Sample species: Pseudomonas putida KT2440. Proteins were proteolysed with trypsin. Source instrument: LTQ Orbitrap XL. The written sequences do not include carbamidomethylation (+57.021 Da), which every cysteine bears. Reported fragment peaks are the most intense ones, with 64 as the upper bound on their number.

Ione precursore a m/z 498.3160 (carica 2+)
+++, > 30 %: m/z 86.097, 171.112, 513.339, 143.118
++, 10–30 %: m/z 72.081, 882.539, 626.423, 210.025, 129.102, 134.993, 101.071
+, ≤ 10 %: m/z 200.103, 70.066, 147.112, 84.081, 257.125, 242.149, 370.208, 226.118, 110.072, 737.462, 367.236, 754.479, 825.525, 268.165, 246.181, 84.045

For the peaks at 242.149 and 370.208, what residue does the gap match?
Here the gap is 128.059, a match for glutamine (Q) with its residue mass of 128.059.

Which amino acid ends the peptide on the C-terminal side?
Lysine (K).

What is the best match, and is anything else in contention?
LGAQLPGLVK - very strong, 99%

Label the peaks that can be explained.
70.066,imm. P
72.081,imm. V
84.045,imm. Q-NH3
84.081,imm. K-NH3
86.097,imm. L/I
101.071,imm. Q
129.102,y1-H2O
143.118,a2
147.112,y1
171.112,b2
200.103,int AQ
242.149,b3
246.181,y2
257.125,int GAQ
268.165,int LPG
367.236,int PGLV
370.208,b4
513.339,y5
626.423,y6
754.479,y7
825.525,y8
882.539,y9